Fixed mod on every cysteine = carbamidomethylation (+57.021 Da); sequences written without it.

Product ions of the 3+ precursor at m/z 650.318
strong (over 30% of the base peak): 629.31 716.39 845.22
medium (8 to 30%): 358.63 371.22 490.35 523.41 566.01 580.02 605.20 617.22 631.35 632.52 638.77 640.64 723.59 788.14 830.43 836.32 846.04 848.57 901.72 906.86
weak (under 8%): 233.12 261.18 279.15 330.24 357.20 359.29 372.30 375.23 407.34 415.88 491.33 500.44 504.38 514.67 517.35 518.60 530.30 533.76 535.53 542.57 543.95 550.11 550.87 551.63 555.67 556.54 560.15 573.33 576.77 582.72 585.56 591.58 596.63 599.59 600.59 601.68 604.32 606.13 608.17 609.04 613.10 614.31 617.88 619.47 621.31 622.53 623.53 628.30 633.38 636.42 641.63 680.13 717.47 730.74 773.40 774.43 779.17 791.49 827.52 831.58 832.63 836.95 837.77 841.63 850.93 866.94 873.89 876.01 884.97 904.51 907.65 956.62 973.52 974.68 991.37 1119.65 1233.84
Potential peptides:
- M(+15.99)INESTVLSKNPEMPSR, probability 99%
PTMs: oxidation on M1 | Elemental formula: C80H137N23O29S2 | Calculated monoisotopic mass: 1947.9394 Da | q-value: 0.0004 | Protein: Uncharacterized protein YxbA (yxbA, P46325) | Protein positions: 1-17
Fragment matches: 261.18 is b2 | 358.63 is y6(2+) | 359.29 is y3 | 375.23 is b3 | 490.35 is y4 | 491.33 is y4+i | 504.38 is b4 | 523.41 is y9(2+) | 580.02 is y10(2+) | 617.22 is b11(2+) | 619.47 is y5 | 629.31 is y11(2+) | 716.39 is y6 | 717.47 is y6+i | 723.59 is y13(2+) | 788.14 is y14(2+) | 791.49 is b7 | 830.43 is y7 | 831.58 is y7+i | 845.22 is y15(2+) | 901.72 is y16(2+) | 904.51 is b8 | 991.37 is b9 | 1119.65 is b10

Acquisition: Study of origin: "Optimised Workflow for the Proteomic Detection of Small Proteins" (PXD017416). Sample: Bacillus subtilis subsp. subtilis str. 168. Recorded for this sample: strain: 168 trp+; material: cells (intracellular proteins); extract: Arg-C digest; method: LTQ Orbitrap Elite, CID. Ion dissociation was performed by CID. Fragment m/z values are accurate only to about 0.5.